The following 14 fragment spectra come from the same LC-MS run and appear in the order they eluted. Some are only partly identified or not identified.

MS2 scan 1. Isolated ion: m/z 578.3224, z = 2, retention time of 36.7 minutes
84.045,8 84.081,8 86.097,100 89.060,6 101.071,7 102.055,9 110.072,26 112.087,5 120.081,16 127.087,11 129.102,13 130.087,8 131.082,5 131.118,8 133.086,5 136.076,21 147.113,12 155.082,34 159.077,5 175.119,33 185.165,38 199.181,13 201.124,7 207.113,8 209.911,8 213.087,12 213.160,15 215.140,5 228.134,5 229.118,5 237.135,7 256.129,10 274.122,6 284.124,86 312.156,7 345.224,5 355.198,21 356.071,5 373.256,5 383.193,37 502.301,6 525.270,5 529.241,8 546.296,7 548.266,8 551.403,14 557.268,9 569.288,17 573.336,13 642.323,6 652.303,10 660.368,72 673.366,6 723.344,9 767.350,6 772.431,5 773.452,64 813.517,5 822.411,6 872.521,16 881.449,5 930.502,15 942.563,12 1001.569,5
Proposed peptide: [+26.0157]-AGEVISAEVVR
Reliability: high
Modifications: an acetaldehyde adduct on the N-terminus
Calculated monoisotopic mass: 1154.6295 Da
Bond coverage: 8 of 10
Species: Cupriavidus necator
Neutral mass: 1154.630 Da
Ion assignments:
- 84.045: imm. E-H2O
- 86.097: imm. L/I
- 102.055: imm. E
- 112.087: imm. R-NH3
- 127.087: a(2)
- 131.082: internal SA-CO
- 155.082: b(2)
- 159.077: internal SA
- 175.119: y(1)
- 185.165: internal VI-CO
- 201.124: internal IS
- 213.160: internal VI
- 229.118: internal EV
- 256.129: a(3)
- 284.124: b(3)
- 355.198: a(4)
- 373.256: y(3)
- 383.193: b(4)
- 502.301: y(4)
- 573.336: y(5)
- 660.368: y(6)
- 773.452: y(7)
- 872.521: y(8)
- 1001.569: y(9)

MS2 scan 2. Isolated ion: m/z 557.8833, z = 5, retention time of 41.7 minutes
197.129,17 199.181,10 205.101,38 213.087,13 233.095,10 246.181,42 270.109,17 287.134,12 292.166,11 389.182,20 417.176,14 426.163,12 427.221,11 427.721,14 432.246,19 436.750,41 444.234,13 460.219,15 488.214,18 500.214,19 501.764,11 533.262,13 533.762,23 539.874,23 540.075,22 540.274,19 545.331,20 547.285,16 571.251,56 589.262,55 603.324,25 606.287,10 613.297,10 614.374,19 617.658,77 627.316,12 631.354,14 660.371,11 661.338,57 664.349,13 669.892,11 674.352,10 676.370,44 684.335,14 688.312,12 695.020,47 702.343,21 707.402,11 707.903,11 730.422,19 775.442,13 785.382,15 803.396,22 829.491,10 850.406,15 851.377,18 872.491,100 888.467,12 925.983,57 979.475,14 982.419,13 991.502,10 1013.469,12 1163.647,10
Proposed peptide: APDGFTLTMGENHHLYKPVMIGEVK selected as M+1
Reliability: very high
Modifications: none
Calculated monoisotopic mass: 2783.3775 Da
Bond coverage: 13 of 24
Neutral mass: 2784.380 Da (M+1 peak)
Ion assignments:
- 197.129: internal PV
- 205.101: internal TM-CO
- 213.087: internal PD
- 233.095: internal TM
- 246.181: y(2)
- 270.109: internal PDG
- 292.166: internal YK
- 417.176: internal PDGF
- 432.246: y(4)
- 436.750: y(8)(2+)
- 460.219: a(5)
- 488.214: b(5)
- 545.331: y(5)
- 571.251: b(6)-H2O
- 589.262: b(6)
- 617.658: y(16)(3+)
- 627.316: internal PVMIGE
- 661.338: y(17)(3+)
- 674.352: a(7)
- 676.370: y(6)
- 684.335: b(7)-H2O
- 695.020: y(18)(3+)
- 702.343: b(7)
- 707.402: y(12)(2+)
- 707.903: y(12)(2+) M+1
- 775.442: y(7)
- 785.382: b(8)-H2O
- 803.396: b(8)
- 872.491: y(8)
- 888.467: y(15)-H2O(2+)
- 925.983: y(16)(2+)
- 991.502: y(17)(2+)
- 1163.647: y(10)

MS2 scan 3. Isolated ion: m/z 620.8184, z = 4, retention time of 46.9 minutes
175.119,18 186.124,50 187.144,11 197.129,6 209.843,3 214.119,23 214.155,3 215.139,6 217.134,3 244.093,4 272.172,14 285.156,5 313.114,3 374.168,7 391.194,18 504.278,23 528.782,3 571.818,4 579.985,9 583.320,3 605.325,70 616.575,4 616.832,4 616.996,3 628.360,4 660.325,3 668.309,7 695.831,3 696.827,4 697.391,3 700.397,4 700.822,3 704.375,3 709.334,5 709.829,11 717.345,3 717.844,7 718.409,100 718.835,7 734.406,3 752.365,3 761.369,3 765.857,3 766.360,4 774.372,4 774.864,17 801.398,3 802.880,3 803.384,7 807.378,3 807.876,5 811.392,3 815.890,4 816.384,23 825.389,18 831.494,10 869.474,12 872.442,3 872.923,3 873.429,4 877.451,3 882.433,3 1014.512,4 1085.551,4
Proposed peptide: NVADGIAHVHASFN[+0.9840]NTIITITDR
Reliability: moderate
Not ruled out: NVADGIAHVHASFNN[+0.9840]TIITITDR, very low
Species: Cupriavidus necator
Neutral mass: 2479.244 Da
Ion assignments (top candidate):
- 175.119: y(1)
- 186.124: a(2)
- 187.144: internal TI-CO
- 197.129: internal TI-H2O
- 214.119: b(2)
- 215.139: internal TI
- 244.093: internal ADG
- 285.156: b(3)
- 374.168: y(3)-NH3
- 391.194: y(3)
- 504.278: y(4)
- 605.325: y(5)
- 660.325: b(13)(2+)
- 700.397: y(6)-H2O
- 709.334: b(14)-NH3(2+)
- 717.844: b(14)(2+)
- 718.409: y(6)
- 765.857: b(15)-H2O(2+)
- 766.360: b(15)-H2O(2+) M+1
- 774.864: b(15)(2+)
- 816.384: b(16)-H2O(2+)
- 825.389: b(16)(2+)
- 831.494: y(7)
- 872.923: b(17)-H2O(2+)
- 873.429: b(17)-H2O(2+) M+1
- 877.451: b(9)
- 1014.512: b(10)
- 1085.551: b(11)

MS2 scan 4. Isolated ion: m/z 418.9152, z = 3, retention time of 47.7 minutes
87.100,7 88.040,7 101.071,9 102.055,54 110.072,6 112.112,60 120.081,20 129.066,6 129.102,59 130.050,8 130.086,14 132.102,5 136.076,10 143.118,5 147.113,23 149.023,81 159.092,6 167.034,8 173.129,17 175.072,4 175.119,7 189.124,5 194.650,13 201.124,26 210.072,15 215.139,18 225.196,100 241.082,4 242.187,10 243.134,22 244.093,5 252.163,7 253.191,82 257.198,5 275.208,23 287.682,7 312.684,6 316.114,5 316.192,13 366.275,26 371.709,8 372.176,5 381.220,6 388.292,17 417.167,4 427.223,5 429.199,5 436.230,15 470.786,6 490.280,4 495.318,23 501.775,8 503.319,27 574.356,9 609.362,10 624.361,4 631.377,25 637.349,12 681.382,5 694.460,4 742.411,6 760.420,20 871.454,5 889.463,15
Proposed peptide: [+26.0157]-LLIEEGADIKK
Reliability: high
Modifications: an acetaldehyde adduct on the N-terminus
Calculated monoisotopic mass: 1253.7231 Da
Bond coverage: 9 of 10
Species: Cupriavidus necator
Neutral mass: 1253.724 Da
Ion assignments:
- 88.040: imm. D
- 101.071: internal GA-CO
- 102.055: imm. E
- 112.112: a(1)
- 129.066: internal GA
- 129.102: y(1)-H2O
- 130.086: y(1)-NH3
- 147.113: y(1)
- 194.650: y(3)(2+)
- 215.139: internal IE-CO
- 225.196: a(2)
- 242.187: internal IK
- 243.134: internal IE
- 244.093: internal GAD
- 252.163: y(4)(2+)
- 253.191: b(2)
- 257.198: y(2)-H2O
- 275.208: y(2)
- 287.682: y(5)(2+)
- 316.114: internal EEG
- 316.192: y(6)(2+)
- 366.275: b(3)
- 371.709: y(7)-H2O(2+)
- 372.176: internal IEE
- 388.292: y(3)
- 429.199: internal IEEG
- 436.230: y(8)-H2O(2+)
- 495.318: b(4)
- 501.775: y(9)(2+)
- 503.319: y(4)
- 574.356: y(5)
- 624.361: b(5)
- 631.377: y(6)
- 681.382: b(6)
- 742.411: y(7)-H2O
- 760.420: y(7)
- 871.454: y(8)-H2O
- 889.463: y(8)

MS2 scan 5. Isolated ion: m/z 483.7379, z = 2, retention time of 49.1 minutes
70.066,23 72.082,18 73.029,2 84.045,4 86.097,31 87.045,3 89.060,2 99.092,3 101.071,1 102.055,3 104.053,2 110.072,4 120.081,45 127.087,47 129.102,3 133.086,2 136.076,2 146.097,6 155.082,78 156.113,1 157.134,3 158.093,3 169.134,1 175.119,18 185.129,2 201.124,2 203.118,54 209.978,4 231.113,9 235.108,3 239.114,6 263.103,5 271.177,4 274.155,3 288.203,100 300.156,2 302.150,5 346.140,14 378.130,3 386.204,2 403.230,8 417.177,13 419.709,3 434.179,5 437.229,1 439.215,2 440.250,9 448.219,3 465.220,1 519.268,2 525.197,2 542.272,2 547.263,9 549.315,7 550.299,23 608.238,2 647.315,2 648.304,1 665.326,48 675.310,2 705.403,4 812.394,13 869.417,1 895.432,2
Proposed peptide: [+26.0157]-AGFDFDIR
Reliability: high
Modifications: an acetaldehyde adduct on the N-terminus
Calculated monoisotopic mass: 965.4607 Da
Bond coverage: 7 of 7
Species: Cupriavidus necator
Neutral mass: 965.461 Da
Ion assignments:
- 70.066: a(1)
- 86.097: imm. L/I
- 120.081: imm. F
- 127.087: a(2)
- 155.082: b(2)
- 158.093: y(1)-NH3
- 175.119: y(1)
- 235.108: internal FD-CO
- 263.103: internal FD
- 271.177: y(2)-NH3
- 274.155: a(3)
- 288.203: y(2)
- 302.150: b(3)
- 378.130: internal DFD
- 386.204: y(3)-NH3
- 403.230: y(3)
- 417.177: b(4)
- 525.197: internal FDFD
- 550.299: y(4)
- 647.315: y(5)-H2O
- 648.304: y(5)-NH3
- 665.326: y(5)
- 812.394: y(6)
- 869.417: y(7)

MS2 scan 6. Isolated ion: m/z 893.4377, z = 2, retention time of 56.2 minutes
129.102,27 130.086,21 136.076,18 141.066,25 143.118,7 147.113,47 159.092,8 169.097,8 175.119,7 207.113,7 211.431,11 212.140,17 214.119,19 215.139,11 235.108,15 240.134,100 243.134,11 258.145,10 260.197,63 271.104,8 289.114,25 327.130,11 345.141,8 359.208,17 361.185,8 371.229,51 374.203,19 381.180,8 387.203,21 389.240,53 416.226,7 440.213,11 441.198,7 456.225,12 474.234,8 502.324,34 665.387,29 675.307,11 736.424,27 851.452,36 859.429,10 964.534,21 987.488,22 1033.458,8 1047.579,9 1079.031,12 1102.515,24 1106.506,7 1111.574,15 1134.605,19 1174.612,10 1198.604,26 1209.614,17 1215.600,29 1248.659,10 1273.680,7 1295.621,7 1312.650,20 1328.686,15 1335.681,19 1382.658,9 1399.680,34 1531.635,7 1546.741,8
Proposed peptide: [+26.0157]-GGVFSNSM[+15.9949]IDAYIELK
Reliability: high
Modifications: an acetaldehyde adduct on the N-terminus and oxidation on M8
Calculated monoisotopic mass: 1784.8655 Da
Bond coverage: 14 of 15
Species: Cupriavidus necator
Neutral mass: 1784.861 Da
Ion assignments:
- 129.102: y(1)-H2O
- 130.086: y(1)-NH3
- 136.076: imm. Y
- 141.066: b(2)
- 147.113: y(1)
- 207.113: internal FS-CO
- 212.140: a(3)
- 215.139: internal IE-CO
- 235.108: internal FS
- 240.134: b(3)
- 243.134: internal IE
- 260.197: y(2)
- 271.104: internal SNS-H2O
- 289.114: internal SNS
- 359.208: a(4)
- 371.229: y(3)-H2O
- 387.203: b(4)
- 389.240: y(3)
- 456.225: b(5)-H2O
- 474.234: b(5)
- 502.324: y(4)
- 665.387: y(5)
- 675.307: b(7)
- 736.424: y(6)
- 851.452: y(7)
- 964.534: y(8)
- 1047.579: y(9)-CH4SO
- 1111.574: y(9)
- 1134.605: y(10)-CH4SO
- 1198.604: y(10)
- 1295.621: y(11)-NH3
- 1312.650: y(11)
- 1335.681: y(12)-CH4SO
- 1382.658: y(12)-NH3
- 1399.680: y(12)
- 1546.741: y(13)

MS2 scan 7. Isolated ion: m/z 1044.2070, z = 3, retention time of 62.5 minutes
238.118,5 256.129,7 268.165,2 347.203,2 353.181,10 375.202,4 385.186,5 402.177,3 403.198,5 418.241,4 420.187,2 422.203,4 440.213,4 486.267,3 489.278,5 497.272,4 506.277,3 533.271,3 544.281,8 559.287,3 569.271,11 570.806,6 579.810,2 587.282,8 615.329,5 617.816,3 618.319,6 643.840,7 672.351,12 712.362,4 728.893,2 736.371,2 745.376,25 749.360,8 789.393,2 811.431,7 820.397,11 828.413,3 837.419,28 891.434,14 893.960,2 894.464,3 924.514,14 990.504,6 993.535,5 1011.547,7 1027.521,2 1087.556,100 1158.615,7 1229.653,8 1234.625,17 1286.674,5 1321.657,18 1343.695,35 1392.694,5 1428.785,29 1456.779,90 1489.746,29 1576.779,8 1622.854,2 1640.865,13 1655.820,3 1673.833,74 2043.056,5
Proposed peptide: VTERPEVISFAGGLPSPASFPVAAMEAATAR selected as M+1
Reliability: very high
Modifications: none
Calculated monoisotopic mass: 3128.5965 Da
Bond coverage: 24 of 30
Species: Cupriavidus necator
Neutral mass: 3129.599 Da (M+1 peak)
Ion assignments:
- 238.118: internal SPA-H2O
- 256.129: internal SPA
- 268.165: internal GLP
- 347.203: y(3)
- 353.181: internal PSPA
- 403.198: internal PASF
- 418.241: y(4)
- 440.213: internal PSPAS
- 486.267: b(4)
- 489.278: y(5)
- 497.272: b(9)-H2O(2+)
- 506.277: b(9)(2+)
- 544.281: y(11)(2+)
- 570.806: b(10)-H2O(2+)
- 579.810: b(10)(2+)
- 587.282: internal PSPASF
- 615.329: b(11)(2+)
- 617.816: y(12)(2+)
- 618.319: y(6)
- 643.840: b(12)(2+)
- 672.351: b(13)(2+)
- 712.362: b(6)
- 728.893: b(14)(2+)
- 736.371: y(15)-H2O(2+)
- 745.376: y(15)(2+)
- 749.360: y(7)
- 811.431: b(7)
- 820.397: y(8)
- 828.413: y(17)-H2O(2+)
- 837.419: y(17)(2+)
- 891.434: y(9)
- 893.960: y(18)(2+)
- 894.464: y(18)(2+) M+1
- 924.514: b(8)
- 990.504: y(10)
- 993.535: b(9)-H2O
- 1011.547: b(9)
- 1087.556: y(11)
- 1158.615: b(10)
- 1229.653: b(11)
- 1234.625: y(12)
- 1286.674: b(12)
- 1321.657: y(13)
- 1343.695: b(13)
- 1392.694: y(14)
- 1428.785: a(14)
- 1456.779: b(14)
- 1489.746: y(15)
- 1576.779: y(16)
- 1622.854: b(16)-H2O
- 1640.865: b(16)
- 1655.820: y(17)-H2O
- 1673.833: y(17)
- 2043.056: b(20)

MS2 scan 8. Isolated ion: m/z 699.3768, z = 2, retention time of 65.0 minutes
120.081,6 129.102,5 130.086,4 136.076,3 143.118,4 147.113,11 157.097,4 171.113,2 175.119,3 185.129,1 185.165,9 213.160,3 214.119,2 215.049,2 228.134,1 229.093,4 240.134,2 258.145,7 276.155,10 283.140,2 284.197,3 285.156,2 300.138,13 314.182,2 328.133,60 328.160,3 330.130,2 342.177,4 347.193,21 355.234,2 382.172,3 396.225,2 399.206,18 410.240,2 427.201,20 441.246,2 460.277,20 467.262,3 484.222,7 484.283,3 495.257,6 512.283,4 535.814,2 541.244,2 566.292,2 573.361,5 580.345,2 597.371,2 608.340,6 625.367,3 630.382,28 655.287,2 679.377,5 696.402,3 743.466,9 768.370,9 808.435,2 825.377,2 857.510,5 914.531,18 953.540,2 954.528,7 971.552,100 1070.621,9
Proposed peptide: C[+39.9949]ALVGGNLGLLAEK
Reliability: moderate
Neutral mass: 1396.739 Da
Ion assignments:
- 129.102: y(1)-H2O
- 130.086: y(1)-NH3
- 143.118: internal LG-CO
- 147.113: y(1)
- 157.097: internal VG
- 171.113: internal LG
- 185.129: internal AL
- 185.165: internal LV-CO
- 213.160: internal LV
- 214.119: internal VGG
- 215.049: b(2)
- 228.134: internal NL
- 229.093: internal GGN
- 258.145: y(2)-H2O
- 276.155: y(2)
- 284.197: internal ALV
- 285.156: internal GNL
- 300.138: a(3)
- 328.133: b(3)
- 328.160: internal VGGN
- 342.177: internal GGNL
- 347.193: y(3)
- 355.234: internal GLLA
- 399.206: a(4)
- 427.201: b(4)
- 460.277: y(4)
- 484.222: b(5)
- 535.814: y(11)(2+)
- 541.244: b(6)
- 573.361: y(5)
- 630.382: y(6)
- 655.287: b(7)
- 743.466: y(7)
- 768.370: b(8)
- 857.510: y(8)
- 914.531: y(9)
- 953.540: y(10)-H2O
- 954.528: y(10)-NH3
- 971.552: y(10)
- 1070.621: y(11)

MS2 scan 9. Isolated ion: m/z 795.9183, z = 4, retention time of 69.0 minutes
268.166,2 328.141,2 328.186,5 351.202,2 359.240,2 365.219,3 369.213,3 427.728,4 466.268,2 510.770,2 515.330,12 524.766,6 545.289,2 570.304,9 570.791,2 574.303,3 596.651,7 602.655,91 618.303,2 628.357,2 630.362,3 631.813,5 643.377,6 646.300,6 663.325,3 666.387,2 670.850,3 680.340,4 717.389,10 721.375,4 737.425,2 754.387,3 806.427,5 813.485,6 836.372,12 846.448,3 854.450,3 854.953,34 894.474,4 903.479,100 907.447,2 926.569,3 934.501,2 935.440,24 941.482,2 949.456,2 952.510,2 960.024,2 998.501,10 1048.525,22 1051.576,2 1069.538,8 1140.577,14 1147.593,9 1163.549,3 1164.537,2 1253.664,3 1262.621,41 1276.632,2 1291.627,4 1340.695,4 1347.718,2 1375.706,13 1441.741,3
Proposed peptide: VDFFHW[+3.9949]VLVDIPPGLTSIAAGSHSDGVIAR
Reliability: high
Modifications: oxidation to kynurenine on W6
Calculated monoisotopic mass: 3179.6404 Da
Bond coverage: 21 of 29
Species: Cupriavidus necator
Neutral mass: 3179.644 Da
Ion assignments:
- 268.166: internal PGL
- 328.141: internal HW[+3.9949]
- 328.186: internal LVD
- 359.240: y(3)
- 365.219: internal IPPG
- 369.213: internal PGLT
- 427.728: y(8)(2+)
- 466.268: internal PPGLT
- 515.330: y(5)
- 524.766: b(8)(2+)
- 570.304: y(18)(3+)
- 570.791: y(12)(2+)
- 574.303: b(9)(2+)
- 602.655: y(19)(3+)
- 618.303: a(5)
- 630.362: y(6)
- 631.813: b(10)(2+)
- 646.300: b(5)
- 670.850: y(14)(2+)
- 717.389: y(7)
- 721.375: y(15)(2+)
- 806.427: y(17)(2+)
- 836.372: b(6)
- 846.448: y(18)-NH3(2+)
- 854.450: y(8)
- 854.953: y(18)(2+)
- 894.474: y(19)-H2O(2+)
- 903.479: y(19)(2+)
- 907.447: a(7)
- 935.440: b(7)
- 941.482: y(9)
- 960.024: y(20)(2+)
- 998.501: y(10)
- 1048.525: b(8)
- 1069.538: y(11)
- 1140.577: y(12)
- 1147.593: b(9)
- 1253.664: y(13)
- 1262.621: b(10)
- 1340.695: y(14)
- 1347.718: a(11)
- 1375.706: b(11)
- 1441.741: y(15)

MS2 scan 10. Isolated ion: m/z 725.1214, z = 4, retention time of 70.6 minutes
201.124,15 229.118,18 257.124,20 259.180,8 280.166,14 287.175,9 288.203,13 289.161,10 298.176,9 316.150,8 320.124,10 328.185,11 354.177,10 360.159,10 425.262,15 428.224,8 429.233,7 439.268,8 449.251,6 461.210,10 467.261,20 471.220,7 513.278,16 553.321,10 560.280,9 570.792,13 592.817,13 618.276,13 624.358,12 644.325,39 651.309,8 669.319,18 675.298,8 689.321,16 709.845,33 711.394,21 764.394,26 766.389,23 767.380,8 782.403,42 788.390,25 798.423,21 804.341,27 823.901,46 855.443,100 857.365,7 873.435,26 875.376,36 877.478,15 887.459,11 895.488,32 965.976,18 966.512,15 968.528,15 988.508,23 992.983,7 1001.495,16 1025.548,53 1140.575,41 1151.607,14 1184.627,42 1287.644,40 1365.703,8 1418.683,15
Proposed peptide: GAGPALSDLIAGQVDLMFDGLGSSAQHIR selected as M+1
Reliability: very high
Modifications: none
Calculated monoisotopic mass: 2895.4549 Da
Bond coverage: 21 of 28
Species: Cupriavidus necator
Neutral mass: 2896.456 Da (M+1 peak)
Ion assignments:
- 201.124: internal LS
- 229.118: internal DL
- 257.124: internal AGQ
- 288.203: y(2)
- 316.150: internal LSD
- 320.124: internal FDG
- 328.185: internal VDL
- 354.177: b(5)
- 360.159: internal DLM
- 425.262: y(3)
- 428.224: y(8)(2+)
- 429.233: internal LSDL
- 439.268: a(6)
- 449.251: b(6)-H2O
- 467.261: b(6)
- 513.278: y(10)(2+)
- 553.321: y(4)
- 570.792: y(11)(2+)
- 624.358: y(5)
- 644.325: y(12)(2+)
- 651.309: b(8)-H2O
- 669.319: b(8)
- 709.845: y(13)(2+)
- 711.394: y(6)
- 764.394: b(9)-H2O
- 766.389: y(14)(2+)
- 782.403: b(9)
- 798.423: y(7)
- 823.901: y(15)(2+)
- 855.443: y(8)
- 873.435: y(16)(2+)
- 877.478: b(10)-H2O
- 895.488: b(10)
- 965.976: y(18)(2+)
- 968.528: y(9)
- 992.983: y(19)-NH3(2+)
- 1001.495: y(19)(2+)
- 1025.548: y(10)
- 1140.575: y(11)
- 1151.607: b(13)
- 1287.644: y(12)
- 1365.703: b(15)
- 1418.683: y(13)

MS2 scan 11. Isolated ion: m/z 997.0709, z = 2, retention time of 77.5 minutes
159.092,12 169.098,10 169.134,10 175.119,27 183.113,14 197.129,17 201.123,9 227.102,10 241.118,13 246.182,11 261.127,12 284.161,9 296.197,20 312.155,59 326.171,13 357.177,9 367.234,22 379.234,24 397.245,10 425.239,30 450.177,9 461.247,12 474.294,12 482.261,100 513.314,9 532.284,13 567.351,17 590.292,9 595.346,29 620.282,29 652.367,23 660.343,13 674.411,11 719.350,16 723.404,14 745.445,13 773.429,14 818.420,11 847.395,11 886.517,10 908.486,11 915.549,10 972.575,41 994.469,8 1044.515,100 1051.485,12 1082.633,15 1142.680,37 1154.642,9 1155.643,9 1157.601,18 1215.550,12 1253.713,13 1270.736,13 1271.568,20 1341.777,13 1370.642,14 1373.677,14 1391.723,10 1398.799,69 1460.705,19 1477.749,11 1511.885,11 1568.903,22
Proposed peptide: [+26.0157]-DAVLARAAGIRAGTAEAVVR
Reliability: low
Neutral mass: 1992.127 Da
Ion assignments:
- 175.119: y(1)
- 284.161: a(3)
- 312.155: b(3)
- 397.245: a(4)
- 425.239: b(4)
- 652.367: b(6)
- 723.404: b(7)
- 1142.680: y(11)
- 1253.713: y(13)-NH3
- 1270.736: y(13)
- 1341.777: y(14)
- 1568.903: y(16)

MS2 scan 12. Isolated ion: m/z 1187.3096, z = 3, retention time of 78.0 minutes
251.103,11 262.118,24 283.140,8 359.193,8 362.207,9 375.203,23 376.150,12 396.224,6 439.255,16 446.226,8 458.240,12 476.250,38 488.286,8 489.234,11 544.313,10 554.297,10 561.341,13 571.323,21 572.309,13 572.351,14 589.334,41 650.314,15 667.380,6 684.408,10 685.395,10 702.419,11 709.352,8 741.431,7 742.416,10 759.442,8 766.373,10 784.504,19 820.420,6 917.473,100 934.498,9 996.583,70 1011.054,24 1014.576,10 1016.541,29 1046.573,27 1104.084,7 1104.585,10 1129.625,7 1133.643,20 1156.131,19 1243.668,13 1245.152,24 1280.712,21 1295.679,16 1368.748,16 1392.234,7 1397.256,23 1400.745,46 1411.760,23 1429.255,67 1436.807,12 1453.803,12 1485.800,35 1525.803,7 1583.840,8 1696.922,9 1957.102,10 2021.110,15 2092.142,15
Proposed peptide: TIFNILGPLTNPADAPNILM[+15.9949]GVFHPDLVGIQVR selected as M+1
Reliability: very high
Modifications: oxidation on M20
Calculated monoisotopic mass: 3557.9068 Da
Bond coverage: 18 of 32
Species: Cupriavidus necator
Neutral mass: 3558.907 Da (M+1 peak)
Ion assignments:
- 262.118: internal FN
- 283.140: internal NPA
- 362.207: b(3)
- 375.203: internal IFN
- 396.224: internal APNI
- 458.240: b(4)-H2O
- 476.250: b(4)
- 488.286: internal IFNI
- 561.341: a(5)
- 571.323: b(5)-H2O
- 572.309: b(5)-NH3
- 572.351: y(5)
- 589.334: b(5)
- 684.408: b(6)-H2O
- 685.395: b(6)-NH3
- 702.419: b(6)
- 741.431: b(7)-H2O
- 742.416: b(7)-NH3
- 759.442: b(7)
- 784.504: y(7)
- 996.583: y(9)
- 1011.054: y(18)(2+)
- 1014.576: y(19)-CH4SO(2+)
- 1046.573: y(19)(2+)
- 1104.084: y(20)(2+)
- 1104.585: y(20)(2+) M+1
- 1133.643: y(10)
- 1245.152: y(23)(2+)
- 1280.712: y(11)
- 1295.679: y(24)(2+)
- 1368.748: y(26)-CH4SO(2+)
- 1392.234: y(26)-NH3(2+)
- 1397.256: y(27)-CH4SO(2+)
- 1400.745: y(26)(2+)
- 1429.255: y(27)(2+)
- 1436.807: y(13)
- 1453.803: y(28)-CH4SO(2+)
- 1485.800: y(28)(2+)
- 1583.840: y(14)
- 1696.922: y(15)
- 1957.102: y(18)-CH4SO
- 2021.110: y(18)
- 2092.142: y(19)

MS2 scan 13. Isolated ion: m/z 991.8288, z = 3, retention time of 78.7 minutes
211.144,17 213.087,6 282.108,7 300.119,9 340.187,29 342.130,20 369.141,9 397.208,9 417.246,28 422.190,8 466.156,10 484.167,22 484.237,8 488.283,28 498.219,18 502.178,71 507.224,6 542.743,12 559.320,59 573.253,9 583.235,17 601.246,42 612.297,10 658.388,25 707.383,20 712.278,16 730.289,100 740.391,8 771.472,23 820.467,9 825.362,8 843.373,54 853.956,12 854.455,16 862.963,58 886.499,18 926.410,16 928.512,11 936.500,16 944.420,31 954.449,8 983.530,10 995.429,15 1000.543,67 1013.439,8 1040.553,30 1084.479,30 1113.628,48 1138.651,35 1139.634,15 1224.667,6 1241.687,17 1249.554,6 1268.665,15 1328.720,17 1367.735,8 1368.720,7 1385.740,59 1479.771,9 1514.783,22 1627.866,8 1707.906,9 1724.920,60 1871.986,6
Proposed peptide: [+26.0157]-EGSSDVEITSAFPLEGSQLNDLVAALER
Reliability: high
Modifications: an acetaldehyde adduct on the N-terminus
Calculated monoisotopic mass: 2972.4615 Da
Bond coverage: 22 of 27
Species: Cupriavidus necator
Neutral mass: 2972.465 Da
Ion assignments:
- 211.144: internal PL
- 213.087: b(2)
- 282.108: b(3)-H2O
- 300.119: b(3)
- 340.187: internal PLE
- 369.141: b(4)-H2O
- 397.208: internal PLEG
- 417.246: y(3)
- 484.167: b(5)-H2O
- 484.237: internal PLEGS
- 488.283: y(4)
- 502.178: b(5)
- 559.320: y(5)
- 573.253: a(6)
- 583.235: b(6)-H2O
- 601.246: b(6)
- 612.297: internal PLEGSQ
- 658.388: y(6)
- 712.278: b(7)-H2O
- 730.289: b(7)
- 771.472: y(7)
- 825.362: b(8)-H2O
- 843.373: b(8)
- 853.956: y(16)-H2O(2+)
- 854.455: y(16)-NH3(2+)
- 862.963: y(16)(2+)
- 886.499: y(8)
- 926.410: b(9)-H2O
- 936.500: y(17)(2+)
- 944.420: b(9)
- 1000.543: y(9)
- 1013.439: b(10)-H2O
- 1084.479: b(11)-H2O
- 1113.628: y(10)
- 1224.667: y(11)-NH3
- 1241.687: y(11)
- 1249.554: b(12)
- 1328.720: y(12)
- 1367.735: y(13)-H2O
- 1368.720: y(13)-NH3
- 1385.740: y(13)
- 1514.783: y(14)
- 1627.866: y(15)
- 1707.906: y(16)-NH3
- 1724.920: y(16)
- 1871.986: y(17)

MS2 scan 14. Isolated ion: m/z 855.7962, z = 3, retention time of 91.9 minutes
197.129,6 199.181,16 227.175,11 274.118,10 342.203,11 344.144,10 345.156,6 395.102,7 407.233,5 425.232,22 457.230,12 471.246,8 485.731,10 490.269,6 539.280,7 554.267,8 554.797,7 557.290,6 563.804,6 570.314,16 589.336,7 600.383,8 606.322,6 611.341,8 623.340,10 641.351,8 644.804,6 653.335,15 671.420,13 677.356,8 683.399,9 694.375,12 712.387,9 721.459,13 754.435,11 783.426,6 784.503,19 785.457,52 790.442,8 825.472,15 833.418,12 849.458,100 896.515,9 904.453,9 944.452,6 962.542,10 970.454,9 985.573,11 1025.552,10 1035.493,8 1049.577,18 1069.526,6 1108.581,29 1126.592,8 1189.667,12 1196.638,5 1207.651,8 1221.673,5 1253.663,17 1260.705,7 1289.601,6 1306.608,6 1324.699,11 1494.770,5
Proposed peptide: AGPSIADIAAGMYAYTNILAALLQR selected as M+1
Reliability: low
Neutral mass: 2564.367 Da (M+1 peak)
Ion assignments:
- 600.383: y(5)
- 671.420: y(6)
- 784.503: y(7)
- 849.458: y(15)(2+)
- 1025.552: y(19)-H2O(2+)
- 1126.592: y(21)(2+)
- 1289.601: b(14)

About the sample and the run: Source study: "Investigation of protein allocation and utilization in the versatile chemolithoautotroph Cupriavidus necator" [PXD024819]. Derived from Cupriavidus necator H16. The sample: strain: H16 (DSM 428); genome: GCA_000009285.2; material: whole cells; setting: chemostat steady state; medium: minimal medium, ammonium limitation (fructose carbon source); dilution rate: 0.25 per hour. Protease for the digest: trypsin. MS instrument: Q Exactive HF | fragmentation: HCD.